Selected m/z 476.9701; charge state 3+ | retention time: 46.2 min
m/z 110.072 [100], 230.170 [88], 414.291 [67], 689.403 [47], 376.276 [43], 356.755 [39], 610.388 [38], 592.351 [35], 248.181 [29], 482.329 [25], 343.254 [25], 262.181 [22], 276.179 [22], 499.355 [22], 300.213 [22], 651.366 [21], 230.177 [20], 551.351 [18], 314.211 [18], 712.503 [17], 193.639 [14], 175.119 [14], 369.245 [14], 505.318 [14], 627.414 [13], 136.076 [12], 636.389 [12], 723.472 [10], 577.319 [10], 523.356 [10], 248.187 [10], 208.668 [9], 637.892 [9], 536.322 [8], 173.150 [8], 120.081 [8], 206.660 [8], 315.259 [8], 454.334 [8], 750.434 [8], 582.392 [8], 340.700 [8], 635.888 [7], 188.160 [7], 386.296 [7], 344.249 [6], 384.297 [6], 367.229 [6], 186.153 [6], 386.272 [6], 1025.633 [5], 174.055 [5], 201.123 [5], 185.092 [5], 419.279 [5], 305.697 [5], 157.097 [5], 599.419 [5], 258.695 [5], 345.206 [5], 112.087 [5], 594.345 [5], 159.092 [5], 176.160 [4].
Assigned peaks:
ion	m/z
imm. R-17	112.09
b1^2+	193.64
tag ion	230.17
b3-17^2+	305.70
b3^2+	314.21
y4^2+	345.21
y1	376.28
b1	386.27
b5^2+	419.28
b2-17	482.33
b2	499.36
y2	505.32
y3	592.35
a3	599.42
b3-17	610.39
b3	627.41
y4	689.40
b4-17	723.47
Peptide call: [+229.1629]-RIQLPSEK[+229.1629]
Posterior probability: 0.99
Modified residues: a TMT 6/10/11-plex tag on the N-terminus and a TMT 6/10/11-plex tag on K8
Precursor error: +1.3 ppm
Share of listed intensity explained: 37%
Bond coverage: 7 of 7
Protein match: Gamma-aminobutyric acid receptor-associated protein-like 2 (GABARAPL2, P60520)
Residues: 67-74
Species: Homo sapiens

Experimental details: The material is from Homo sapiens. Conditions of this sample: run type: fraction series; material: cells; fraction: 6. The peptides result from digestion with trypsin. Mass spectrometer: Q Exactive HF. Fragmentation method: HCD.